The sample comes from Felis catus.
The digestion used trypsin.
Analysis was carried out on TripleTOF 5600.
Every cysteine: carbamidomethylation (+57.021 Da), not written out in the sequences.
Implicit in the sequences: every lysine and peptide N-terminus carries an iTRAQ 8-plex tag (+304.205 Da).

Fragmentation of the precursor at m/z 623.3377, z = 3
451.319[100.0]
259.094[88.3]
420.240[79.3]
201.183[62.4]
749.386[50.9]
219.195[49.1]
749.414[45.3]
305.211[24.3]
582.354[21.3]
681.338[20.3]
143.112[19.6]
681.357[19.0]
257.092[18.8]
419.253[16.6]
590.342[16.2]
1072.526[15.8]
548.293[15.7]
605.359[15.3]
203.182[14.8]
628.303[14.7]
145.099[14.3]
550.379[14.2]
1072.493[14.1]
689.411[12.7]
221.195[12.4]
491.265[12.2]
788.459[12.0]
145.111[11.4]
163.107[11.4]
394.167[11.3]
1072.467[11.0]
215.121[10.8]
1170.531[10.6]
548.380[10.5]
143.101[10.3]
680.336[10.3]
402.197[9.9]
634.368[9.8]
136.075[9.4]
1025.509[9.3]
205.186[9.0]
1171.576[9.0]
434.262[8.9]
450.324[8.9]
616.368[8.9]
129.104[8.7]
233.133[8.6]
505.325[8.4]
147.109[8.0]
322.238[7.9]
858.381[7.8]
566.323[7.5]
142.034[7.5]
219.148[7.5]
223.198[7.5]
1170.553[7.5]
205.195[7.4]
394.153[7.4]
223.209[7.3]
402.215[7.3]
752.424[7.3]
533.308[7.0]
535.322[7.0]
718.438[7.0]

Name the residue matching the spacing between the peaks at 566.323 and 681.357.
Spacing 115.034 -> aspartate (D), residue mass 115.027.

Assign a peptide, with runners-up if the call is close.
* NFDFEDVFVK [0.99]

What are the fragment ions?
451.319 (y1), 550.379 (y2), 419.253 (b1), 566.323 (b2), 681.357 (b3), 1072.493 (b6), 1171.576 (b7), 305.211 (intact tag)

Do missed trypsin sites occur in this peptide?
No, none.